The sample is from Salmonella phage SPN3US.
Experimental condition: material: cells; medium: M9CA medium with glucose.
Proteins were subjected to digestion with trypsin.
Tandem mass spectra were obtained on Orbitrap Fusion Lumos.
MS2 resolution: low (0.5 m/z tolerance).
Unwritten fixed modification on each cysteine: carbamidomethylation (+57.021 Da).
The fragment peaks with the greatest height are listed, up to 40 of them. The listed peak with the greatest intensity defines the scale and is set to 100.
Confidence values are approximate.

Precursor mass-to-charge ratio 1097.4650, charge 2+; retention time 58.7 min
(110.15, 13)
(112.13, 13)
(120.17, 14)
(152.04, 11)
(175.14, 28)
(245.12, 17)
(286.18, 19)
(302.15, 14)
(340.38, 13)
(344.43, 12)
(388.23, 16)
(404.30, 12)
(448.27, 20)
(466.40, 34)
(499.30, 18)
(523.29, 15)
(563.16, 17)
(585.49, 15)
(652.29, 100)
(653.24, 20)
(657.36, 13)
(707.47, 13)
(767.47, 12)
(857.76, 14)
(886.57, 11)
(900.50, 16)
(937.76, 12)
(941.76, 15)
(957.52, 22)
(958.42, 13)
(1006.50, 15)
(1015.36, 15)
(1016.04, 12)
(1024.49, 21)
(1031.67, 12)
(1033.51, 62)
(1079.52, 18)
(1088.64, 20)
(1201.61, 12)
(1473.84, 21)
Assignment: M(+15.99)PGGGFSAGTGGGETFDGEYQR
P(correct): 0.90
Formula: C92H132N26O35S
Theoretical neutral mass: 2192.9069 Da
Precursor error: +3.9 ppm
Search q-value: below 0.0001
Neutral mass: 2192.915 Da
Order not shown by the fragments: M1-P2, G4-F6, S7-A8, G9-G12, G13-E14, T15-F16, G18-E19, Y20-Q21
Fragment ions: y1 (175.14); y3 (466.40); y5 (652.29); y6 (767.47); y8 (1015.36); y10 (1201.61); y14 (1473.84); b2 (245.12); b3 (302.15); b6 (563.16); y2-17 (286.18); y3-18 (448.27); a5 (388.23); parent-18^2 (1088.64); immonium F (120.17); y5+i (653.24)